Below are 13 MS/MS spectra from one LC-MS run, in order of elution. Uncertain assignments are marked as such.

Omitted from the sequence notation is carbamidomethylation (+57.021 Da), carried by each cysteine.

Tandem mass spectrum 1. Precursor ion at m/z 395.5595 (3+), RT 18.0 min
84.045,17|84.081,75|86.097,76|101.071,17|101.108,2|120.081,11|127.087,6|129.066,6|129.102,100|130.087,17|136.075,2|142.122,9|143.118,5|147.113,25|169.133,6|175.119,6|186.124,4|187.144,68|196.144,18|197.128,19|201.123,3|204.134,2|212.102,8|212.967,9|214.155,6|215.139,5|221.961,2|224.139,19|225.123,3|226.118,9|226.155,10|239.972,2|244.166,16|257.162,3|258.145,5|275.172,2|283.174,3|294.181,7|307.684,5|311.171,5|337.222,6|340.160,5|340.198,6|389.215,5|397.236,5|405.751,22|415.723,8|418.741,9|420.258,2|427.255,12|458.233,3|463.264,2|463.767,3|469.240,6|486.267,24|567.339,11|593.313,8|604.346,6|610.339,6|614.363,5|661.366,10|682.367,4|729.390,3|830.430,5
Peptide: QLITDKPNQK
Match confidence: 99%
Modified residues: none; Chemical formula: C51H89N15O17; From protein: Alanine--tRNA ligase (DPMN_169393, A0A9D4DV47); Residues the ladder does not order: Q1-I3
Fragment ions:
84.045  imm Q-NH3
84.081  imm K-NH3
86.097  imm L/I
101.071  a(1)
101.108  imm K
129.102  y(1)-H2O
130.087  y(1)-NH3
147.113  y(1)
214.155  a(2)
224.139  b(2)-H2O
225.123  b(2)-NH3
257.162  y(2)-H2O
258.145  y(2)-NH3
275.172  y(2)
307.684  y(5)(2+)
337.222  b(3)-H2O
340.160  internal PNQ
389.215  y(3)
415.723  y(7)(2+)
463.264  y(8)-H2O(2+)
469.240  y(4)-NH3
486.267  y(4)
614.363  y(5)
729.390  y(6)
830.430  y(7)
Further peaks fit a co-eluting peptide: KGPGGVFK (2+), giving b(2) 186.124, b(3) 283.174, y(2) 294.181, b(4) 340.198, y(6) 604.346, y(7) 661.366

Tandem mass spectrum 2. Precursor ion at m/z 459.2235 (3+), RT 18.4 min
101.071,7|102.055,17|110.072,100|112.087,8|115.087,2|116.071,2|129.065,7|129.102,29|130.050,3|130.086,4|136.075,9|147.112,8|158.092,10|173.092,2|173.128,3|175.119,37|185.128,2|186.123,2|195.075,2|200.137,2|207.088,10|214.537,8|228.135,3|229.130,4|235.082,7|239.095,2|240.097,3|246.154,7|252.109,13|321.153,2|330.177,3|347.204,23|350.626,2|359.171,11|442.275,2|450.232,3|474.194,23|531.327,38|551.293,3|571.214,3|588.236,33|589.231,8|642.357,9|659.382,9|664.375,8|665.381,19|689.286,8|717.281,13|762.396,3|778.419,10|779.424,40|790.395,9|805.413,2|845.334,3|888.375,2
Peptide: RSDDNEQALTAR
Match confidence: 99%
Modified residues: none; Chemical formula: C53H90N20O23; From protein: Adenylate kinase (DPMN_022635, A0A9D4NPM8); Residues the ladder does not order: R1-D3, A8-L9
Fragment ions:
101.071  imm Q
102.055  imm E
112.087  imm R-NH3
158.092  y(1)-NH3
175.119  y(1)
229.130  y(2)-NH3
246.154  y(2)
330.177  y(3)-NH3
347.204  y(3)
350.626  b(6)-NH3(2+)
359.171  b(3)
442.275  y(4)-H2O
474.194  b(4)
531.327  y(5)
571.214  b(5)-NH3
588.236  b(5)
642.357  y(6)-NH3
659.382  y(6)
689.286  a(6)
717.281  b(6)
845.334  b(7)

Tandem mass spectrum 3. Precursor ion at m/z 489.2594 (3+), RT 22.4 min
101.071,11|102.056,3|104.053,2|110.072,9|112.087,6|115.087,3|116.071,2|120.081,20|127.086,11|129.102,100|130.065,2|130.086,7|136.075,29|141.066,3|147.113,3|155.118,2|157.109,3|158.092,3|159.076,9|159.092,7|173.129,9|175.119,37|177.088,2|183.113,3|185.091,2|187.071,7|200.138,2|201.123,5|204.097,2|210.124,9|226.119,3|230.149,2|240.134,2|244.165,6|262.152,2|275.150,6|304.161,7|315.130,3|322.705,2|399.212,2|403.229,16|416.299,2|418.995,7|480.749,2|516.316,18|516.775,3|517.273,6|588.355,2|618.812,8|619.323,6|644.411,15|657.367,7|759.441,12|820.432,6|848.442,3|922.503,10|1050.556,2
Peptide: TKGEQYDKIVER
Match confidence: 98%
Modified residues: none; Chemical formula: C63H104N18O22; From protein: Protein quiver (DPMN_185847, A0A9D4DPE0); Residues the ladder does not order: T1-K2, G3-E4
Fragment ions:
101.071  imm Q
102.056  imm E
112.087  imm R-NH3
136.075  imm Y
157.109  y(1)-H2O
158.092  y(1)-NH3
175.119  y(1)
230.149  b(2)
304.161  y(2)
315.130  internal GEQ
322.705  y(5)(2+)
403.229  y(3)
516.316  y(4)
516.775  y(8)-H2O(2+)
517.273  y(8)-NH3(2+)
618.812  y(10)(2+)
644.411  y(5)
759.441  y(6)
922.503  y(7)
1050.556  y(8)

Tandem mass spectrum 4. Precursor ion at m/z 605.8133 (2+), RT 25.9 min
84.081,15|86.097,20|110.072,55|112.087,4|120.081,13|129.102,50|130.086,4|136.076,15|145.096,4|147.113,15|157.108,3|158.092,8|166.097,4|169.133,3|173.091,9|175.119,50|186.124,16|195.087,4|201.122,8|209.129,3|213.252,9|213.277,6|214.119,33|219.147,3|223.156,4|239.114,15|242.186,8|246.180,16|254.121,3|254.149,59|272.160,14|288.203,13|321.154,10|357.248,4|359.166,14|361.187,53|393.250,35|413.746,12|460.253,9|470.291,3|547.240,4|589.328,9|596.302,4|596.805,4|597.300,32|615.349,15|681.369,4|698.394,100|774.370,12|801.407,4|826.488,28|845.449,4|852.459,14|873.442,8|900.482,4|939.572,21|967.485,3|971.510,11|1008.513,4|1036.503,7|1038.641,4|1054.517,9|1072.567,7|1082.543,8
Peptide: RSDTSINVYR
Match confidence: 99%
Modified residues: none; Chemical formula: C50H83N17O18; Residues the ladder does not order: T4-S5, I6-N7
Fragment ions:
86.097  imm L/I
112.087  imm R-NH3
136.076  imm Y
157.108  y(1)-H2O
158.092  y(1)-NH3
175.119  y(1)
321.154  y(2)-NH3
359.166  b(3)
547.240  b(5)
596.805  precursor-H2O(2+)
597.300  precursor-NH3(2+)
774.370  b(7)
845.449  a(8)
852.459  y(7)
873.442  b(8)
967.485  y(8)
1008.513  a(9)
1036.503  b(9)
1054.517  y(9)
Further peaks fit a co-eluting peptide: HTAVADTPEIR (2+), giving b(2) 239.114, y(2) 288.203, y(5) 615.349, y(7) 801.407, y(8) 900.482, y(9) 971.510, y(10) 1072.567

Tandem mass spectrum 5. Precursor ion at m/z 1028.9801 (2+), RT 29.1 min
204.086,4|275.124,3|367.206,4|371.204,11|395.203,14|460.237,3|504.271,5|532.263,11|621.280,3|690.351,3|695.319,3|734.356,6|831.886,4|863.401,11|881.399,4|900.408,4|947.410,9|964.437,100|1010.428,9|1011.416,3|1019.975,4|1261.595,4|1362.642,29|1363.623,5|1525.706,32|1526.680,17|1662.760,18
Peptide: TGVHHYTGNNIELGTACGR
Match confidence: 90%
Modified residues: only the fixed ones; Chemical formula: C85H133N29O29S; From protein: Large ribosomal subunit protein eL30 (DPMN_127515, A0A9D4JWK0); Residues the ladder does not order: T1-V3, G8-I11, G14-R19
Fragment ions:
275.124  internal HH
367.206  a(4)
395.203  b(4)
504.271  a(5)
532.263  b(5)
621.280  y(6)
695.319  b(6)
734.356  y(7)
831.886  y(15)(2+)
863.401  y(8)
900.408  y(16)(2+)
1019.975  precursor-H2O(2+)
1261.595  y(12)
1362.642  y(13)
1525.706  y(14)
1662.760  y(15)

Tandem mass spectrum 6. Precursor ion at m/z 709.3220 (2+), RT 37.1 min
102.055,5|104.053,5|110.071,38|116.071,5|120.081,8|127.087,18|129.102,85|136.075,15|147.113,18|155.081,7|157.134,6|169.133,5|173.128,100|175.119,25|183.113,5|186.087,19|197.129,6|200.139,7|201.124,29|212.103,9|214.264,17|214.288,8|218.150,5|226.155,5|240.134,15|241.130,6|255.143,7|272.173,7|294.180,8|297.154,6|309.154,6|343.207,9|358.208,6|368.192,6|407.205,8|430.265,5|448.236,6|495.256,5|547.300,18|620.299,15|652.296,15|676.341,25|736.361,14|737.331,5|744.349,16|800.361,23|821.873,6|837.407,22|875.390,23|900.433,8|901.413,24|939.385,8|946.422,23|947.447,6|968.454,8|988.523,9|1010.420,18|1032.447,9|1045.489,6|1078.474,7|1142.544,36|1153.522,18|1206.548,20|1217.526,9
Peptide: GGPPVAM(ox)AMCSAPR
Match confidence: 55%
Competing matches: GGPPVAMAM(ox)CSAPR, 35%
From protein: von Willebrand factor A domain-containing protein 5A-like (DPMN_108447, A0A9D4K8V2)
Fragment ions for the first candidate:
104.053  imm M
175.119  y(1)
212.103  b(3)
255.143  y(2)-NH3
272.173  y(2)
309.154  b(4)
343.207  y(3)
620.299  y(12)-CH4SO(2+)
652.296  y(12)(2+)
875.390  y(8)-CH4SO
939.385  y(8)
946.422  y(9)-CH4SO
1010.420  y(9)
1045.489  y(10)-CH4SO
1142.544  y(11)-CH4SO
1206.548  y(11)

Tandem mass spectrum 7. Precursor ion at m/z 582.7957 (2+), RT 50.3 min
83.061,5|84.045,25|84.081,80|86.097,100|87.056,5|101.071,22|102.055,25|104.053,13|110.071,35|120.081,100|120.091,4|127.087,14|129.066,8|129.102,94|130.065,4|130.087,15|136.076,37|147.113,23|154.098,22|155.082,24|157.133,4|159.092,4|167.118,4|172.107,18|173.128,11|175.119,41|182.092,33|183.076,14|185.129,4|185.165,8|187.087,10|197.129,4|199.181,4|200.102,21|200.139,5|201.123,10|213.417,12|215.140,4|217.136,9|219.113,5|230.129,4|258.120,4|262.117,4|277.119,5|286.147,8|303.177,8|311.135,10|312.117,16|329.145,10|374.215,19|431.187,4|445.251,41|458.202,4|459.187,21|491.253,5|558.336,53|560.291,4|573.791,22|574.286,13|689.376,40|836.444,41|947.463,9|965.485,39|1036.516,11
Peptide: QAEFMLAAQR
Match confidence: 99%
Modified residues: none; Chemical formula: C50H81N15O15S; From protein: RalBP1-associated Eps domain-containing protein 1 (DPMN_049939, A0A9D4CF77); Residues the ladder does not order: none
Fragment ions:
84.045  imm E-H2O
86.097  imm L/I
101.071  a(1)
102.055  imm E
104.053  imm M
120.081  imm F
157.133  internal LA-CO
172.107  a(2)
175.119  y(1)
182.092  b(2)-H2O
183.076  b(2)-NH3
185.129  internal LA
200.102  b(2)
277.119  internal EF
286.147  y(2)-NH3
303.177  y(2)
311.135  b(3)-H2O
312.117  b(3)-NH3
329.145  b(3)
374.215  y(3)
445.251  y(4)
458.202  b(4)-H2O
459.187  b(4)-NH3
558.336  y(5)
573.791  precursor-H2O(2+)
574.286  precursor-NH3(2+)
689.376  y(6)
836.444  y(7)
965.485  y(8)
1036.516  y(9)

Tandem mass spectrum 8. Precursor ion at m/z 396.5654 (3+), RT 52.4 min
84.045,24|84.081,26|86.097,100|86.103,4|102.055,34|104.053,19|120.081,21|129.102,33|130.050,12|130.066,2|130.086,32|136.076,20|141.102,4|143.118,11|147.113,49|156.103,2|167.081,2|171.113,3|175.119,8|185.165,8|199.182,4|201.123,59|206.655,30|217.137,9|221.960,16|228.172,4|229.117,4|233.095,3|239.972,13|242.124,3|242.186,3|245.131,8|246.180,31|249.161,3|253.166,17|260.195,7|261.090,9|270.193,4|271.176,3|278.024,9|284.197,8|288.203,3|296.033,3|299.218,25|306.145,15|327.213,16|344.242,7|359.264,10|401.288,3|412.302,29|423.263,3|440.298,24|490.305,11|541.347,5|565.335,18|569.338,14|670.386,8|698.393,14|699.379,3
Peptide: LRGIEEMLVK
Match confidence: 99%
Modified residues: none; Chemical formula: C52H94N14O15S; From protein: Uncharacterized protein (DPMN_174094, A0A9D4E2U0); Residues the ladder does not order: L1-R2
Fragment ions:
84.045  imm E-H2O
84.081  imm K-NH3
86.097  imm L/I
102.055  imm E
104.053  imm M
129.102  y(1)-H2O
130.086  y(1)-NH3
143.118  internal GI-CO
147.113  y(1)
171.113  internal GI
217.137  internal ML-CO
228.172  y(2)-H2O
233.095  internal EM-CO
245.131  internal ML
246.180  y(2)
253.166  b(2)-NH3
261.090  internal EM
270.193  b(2)
299.218  a(3)
327.213  b(3)
359.264  y(3)
412.302  a(4)
440.298  b(4)
490.305  y(4)
541.347  a(5)
569.338  b(5)

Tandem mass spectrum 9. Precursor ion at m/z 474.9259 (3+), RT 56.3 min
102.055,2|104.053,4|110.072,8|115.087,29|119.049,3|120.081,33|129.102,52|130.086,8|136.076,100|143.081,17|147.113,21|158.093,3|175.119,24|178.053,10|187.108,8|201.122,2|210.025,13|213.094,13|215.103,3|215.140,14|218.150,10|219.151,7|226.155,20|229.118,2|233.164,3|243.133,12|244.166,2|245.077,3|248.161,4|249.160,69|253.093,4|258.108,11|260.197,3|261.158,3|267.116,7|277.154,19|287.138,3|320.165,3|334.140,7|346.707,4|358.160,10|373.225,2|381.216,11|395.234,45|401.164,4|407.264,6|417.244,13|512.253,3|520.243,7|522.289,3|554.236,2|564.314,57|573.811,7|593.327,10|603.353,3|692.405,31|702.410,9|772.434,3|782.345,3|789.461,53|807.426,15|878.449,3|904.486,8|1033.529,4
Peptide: LYLEDPKFIER
Match confidence: 99%
Modified residues: none; Chemical formula: C67H103N15O19; From protein: E1 ubiquitin-activating enzyme (DPMN_121144, A0A9D4JP70); Residues the ladder does not order: L1-Y2, I9-E10
Fragment ions:
102.055  imm E
120.081  imm F
136.076  imm Y
158.093  y(1)-NH3
175.119  y(1)
215.140  internal LE-CO
226.155  internal PK
233.164  internal FI-CO
243.133  internal LE
245.077  internal ED
249.160  a(2)
261.158  internal FI
277.154  b(2)
287.138  y(2)-NH3
346.707  y(5)(2+)
358.160  internal LED
373.225  internal PKF
395.234  y(6)(2+)
417.244  y(3)
564.314  y(4)
573.811  y(9)(2+)
692.405  y(5)
772.434  y(6)-NH3
789.461  y(6)
904.486  y(7)
1033.529  y(8)

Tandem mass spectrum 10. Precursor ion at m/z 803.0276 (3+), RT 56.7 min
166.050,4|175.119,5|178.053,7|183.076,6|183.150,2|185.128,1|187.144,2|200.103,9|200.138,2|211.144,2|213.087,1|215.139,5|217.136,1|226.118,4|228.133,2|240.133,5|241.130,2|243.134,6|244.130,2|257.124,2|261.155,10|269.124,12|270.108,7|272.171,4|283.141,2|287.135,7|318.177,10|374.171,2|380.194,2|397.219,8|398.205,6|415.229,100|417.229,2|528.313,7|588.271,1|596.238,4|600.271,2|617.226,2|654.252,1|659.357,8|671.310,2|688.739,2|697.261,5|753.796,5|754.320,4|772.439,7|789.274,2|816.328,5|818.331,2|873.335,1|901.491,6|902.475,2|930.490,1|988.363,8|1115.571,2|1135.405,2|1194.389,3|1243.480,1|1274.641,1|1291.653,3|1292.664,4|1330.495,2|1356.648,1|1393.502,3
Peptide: AQGSDHGYGDM(ox)SGNLEIMIPGNK
Match confidence: 99%
Modified residues: oxidation on M11; Chemical formula: C99H155N29O37S2; Residues the ladder does not order: A1-Q2, S4-H6, G7-Y8, S12-N14, N22-K23
Fragment ions:
183.076  b(2)-NH3
183.150  internal IP-CO
200.103  b(2)
200.138  internal NL-CO
211.144  internal IP
215.139  internal LE-CO
228.133  internal NL
243.134  internal LE
244.130  y(2)-NH3
257.124  b(3)
261.155  y(2)
269.124  internal PGN
318.177  y(3)
374.171  internal EIM
397.219  y(4)-H2O
398.205  y(4)-NH3
415.229  y(4)
528.313  y(5)
596.238  b(6)
659.357  y(6)
688.739  b(14)-NH3(2+)
697.261  b(14)(2+)
753.796  b(15)(2+)
772.439  y(7)
816.328  b(8)
818.331  b(16)(2+)
873.335  b(9)
901.491  y(8)
988.363  b(10)
1135.405  b(11)
1393.502  b(14)

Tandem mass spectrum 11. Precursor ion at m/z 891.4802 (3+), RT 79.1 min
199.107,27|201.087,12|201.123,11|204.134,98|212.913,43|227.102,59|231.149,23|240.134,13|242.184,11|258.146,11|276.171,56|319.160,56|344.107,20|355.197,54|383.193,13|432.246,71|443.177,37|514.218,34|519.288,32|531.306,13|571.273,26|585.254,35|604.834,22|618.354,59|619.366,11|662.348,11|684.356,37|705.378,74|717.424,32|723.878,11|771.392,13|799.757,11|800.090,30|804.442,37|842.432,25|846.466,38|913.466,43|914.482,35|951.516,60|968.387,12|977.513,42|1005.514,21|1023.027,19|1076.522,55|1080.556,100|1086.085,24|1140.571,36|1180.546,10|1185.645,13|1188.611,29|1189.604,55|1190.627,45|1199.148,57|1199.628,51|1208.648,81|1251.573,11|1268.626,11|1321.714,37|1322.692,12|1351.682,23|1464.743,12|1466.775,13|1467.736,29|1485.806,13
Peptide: FKPEKTDLSAAYIKEFVSSVLDGK
Match confidence: 99%
Modified residues: none; Chemical formula: C123H194N28O38; From protein: Protein disulfide-isomerase (DPMN_032325, A0A9D4M3R1); Residues the ladder does not order: F1-K2, P3-E4, K5-A11, G23-K24
Fragment ions:
199.107  internal PE-CO
201.123  internal LS
204.134  y(2)
227.102  internal PE
240.134  internal EK-H2O
242.184  internal IK
258.146  internal EK
276.171  b(2)
319.160  y(3)
355.197  internal KPE
432.246  y(4)
531.306  y(5)
571.273  internal PEKTD
604.834  y(11)(2+)
618.354  y(6)
684.356  internal PEKTDL
705.378  y(7)
723.878  b(13)-H2O(2+)
799.757  y(22)(3+)
800.090  y(22)(3+) iso1
804.442  y(8)
951.516  y(9)
1080.556  y(10)
1086.085  y(20)(2+)
1188.611  b(11)
1190.627  y(11)-H2O
1199.148  y(22)(2+)
1208.648  y(11)
1321.714  y(12)
1351.682  b(12)
1466.775  y(13)-H2O

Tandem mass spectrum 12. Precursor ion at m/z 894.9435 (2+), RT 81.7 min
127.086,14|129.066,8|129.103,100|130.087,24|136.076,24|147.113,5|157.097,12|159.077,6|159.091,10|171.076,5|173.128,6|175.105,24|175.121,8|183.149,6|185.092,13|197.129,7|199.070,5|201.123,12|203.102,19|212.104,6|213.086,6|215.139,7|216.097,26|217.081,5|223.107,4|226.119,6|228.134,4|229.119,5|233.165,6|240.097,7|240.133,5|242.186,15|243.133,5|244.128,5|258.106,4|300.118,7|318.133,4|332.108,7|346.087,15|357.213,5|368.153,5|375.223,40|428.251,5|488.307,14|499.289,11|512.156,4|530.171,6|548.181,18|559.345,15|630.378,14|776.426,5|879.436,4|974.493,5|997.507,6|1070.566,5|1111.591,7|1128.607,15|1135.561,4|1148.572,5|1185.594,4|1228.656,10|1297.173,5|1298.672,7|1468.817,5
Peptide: TTDDDIEQQLAALKDL
Match confidence: 99%
Modified residues: none; Chemical formula: C75H125N19O31; From protein: Charged multivesicular body protein 2b (DPMN_053972, A0A9D4CNN0); Residues the ladder does not order: E7-L10, K14-L16
Fragment ions:
175.105  a(2)
185.092  b(2)-H2O
203.102  b(2)
229.119  y(2)-H2O
300.118  b(3)-H2O
318.133  b(3)
332.108  internal TDD
346.087  internal DDD
357.213  y(3)-H2O
375.223  y(3)
428.251  internal ALKD
488.307  y(4)
530.171  b(5)-H2O
548.181  b(5)
559.345  y(5)
630.378  y(6)
1111.591  y(10)-NH3
1128.607  y(10)

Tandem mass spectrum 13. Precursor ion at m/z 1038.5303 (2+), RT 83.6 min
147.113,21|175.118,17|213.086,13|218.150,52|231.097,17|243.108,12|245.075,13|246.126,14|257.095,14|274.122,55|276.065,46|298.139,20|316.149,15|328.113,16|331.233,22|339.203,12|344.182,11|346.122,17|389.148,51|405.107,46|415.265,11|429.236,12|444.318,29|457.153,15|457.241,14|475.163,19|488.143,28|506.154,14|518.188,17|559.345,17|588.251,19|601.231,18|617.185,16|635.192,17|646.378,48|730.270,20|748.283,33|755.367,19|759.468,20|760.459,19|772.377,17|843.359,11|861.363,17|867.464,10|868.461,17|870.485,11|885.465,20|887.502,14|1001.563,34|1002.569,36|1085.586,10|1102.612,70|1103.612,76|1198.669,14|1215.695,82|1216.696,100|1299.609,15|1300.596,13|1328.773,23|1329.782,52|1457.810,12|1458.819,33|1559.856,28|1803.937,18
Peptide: LCDETEILTNQLSDLIAK
Match confidence: 99%
Modified residues: only the fixed ones; Chemical formula: C88H150N22O33S; From protein: Vinculin (DPMN_012852, A0A9D4N7T8); Residues the ladder does not order: L1-C2, N10-Q11
Fragment ions:
147.113  y(1)
213.086  internal ET-H2O
218.150  y(2)
231.097  internal ET
243.108  internal NQ
245.075  internal DE
246.126  a(2)
274.122  b(2)
276.065  internal CD
298.139  internal LSD-H2O
316.149  internal LSD
328.113  internal DET-H2O
331.233  y(3)
344.182  internal TEI
346.122  internal DET
389.148  b(3)
405.107  internal CDE
429.236  internal LSDL
444.318  y(4)
457.241  internal LTNQ
475.163  internal DETE
506.154  internal CDET
518.188  b(4)
559.345  y(5)
601.231  b(5)-H2O
646.378  y(6)
730.270  b(6)-H2O
748.283  b(6)
759.468  y(7)
843.359  b(7)-H2O
861.363  b(7)
870.485  y(8)-NH3
1001.563  y(9)
1002.569  y(9) iso1
1085.586  y(10)-NH3
1102.612  y(10)
1103.612  y(10) iso1
1198.669  y(11)-NH3
1215.695  y(11)
1216.696  y(11) iso1
1328.773  y(12)
1457.810  y(13)

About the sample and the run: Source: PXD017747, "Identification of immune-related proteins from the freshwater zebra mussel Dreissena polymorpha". Taxonomy: Dreissena polymorpha. Proteins were cut into peptides with trypsin. Which instrument? Q Exactive HF.